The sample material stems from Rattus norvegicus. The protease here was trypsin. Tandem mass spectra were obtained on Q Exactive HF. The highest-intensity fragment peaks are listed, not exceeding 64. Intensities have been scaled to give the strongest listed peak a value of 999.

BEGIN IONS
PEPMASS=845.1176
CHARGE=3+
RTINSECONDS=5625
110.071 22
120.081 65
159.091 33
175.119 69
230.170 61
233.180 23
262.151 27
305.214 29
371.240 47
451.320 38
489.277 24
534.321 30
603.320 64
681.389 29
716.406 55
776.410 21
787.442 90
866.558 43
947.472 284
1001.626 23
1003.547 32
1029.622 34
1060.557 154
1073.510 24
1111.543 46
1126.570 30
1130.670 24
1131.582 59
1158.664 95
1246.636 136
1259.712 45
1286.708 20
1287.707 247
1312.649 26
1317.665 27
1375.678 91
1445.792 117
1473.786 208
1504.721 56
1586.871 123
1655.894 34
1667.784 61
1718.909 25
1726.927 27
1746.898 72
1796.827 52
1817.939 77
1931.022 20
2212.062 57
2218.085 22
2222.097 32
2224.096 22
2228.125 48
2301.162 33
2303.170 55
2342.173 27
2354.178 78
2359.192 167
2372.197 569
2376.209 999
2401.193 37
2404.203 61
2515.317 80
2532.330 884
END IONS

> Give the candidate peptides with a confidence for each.
* [TMTpro]-K[TMTpro]EYEEWIC[Carbamidomethyl]AINNISR (firm)

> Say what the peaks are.
947.472 [y8] | 1287.707 [b5] | 1473.786 [b6] | 1060.557 [y9] | 1246.636 [y10] | 1586.871 [b7] | 1445.792 [a6] | 1158.664 [b4] | 1375.678 [y11] | 787.442 [y7] | 1817.939 [b9] | 1746.898 [b8] | 175.119 [y1] | 603.320 [y5] | 1667.784 [y13] | 1504.721 [y12] | 716.406 [y6] | 1796.827 [y14] | 1259.712 [a5] | 866.558 [b2] | 1029.622 [b3] | 159.091 [imm W] | 305.214 [cleaved tag] | 262.151 [y2] | 1718.909 [a8] | 489.277 [y4] | 1130.670 [a4] | 1001.626 [a3] | 1931.022 [b10]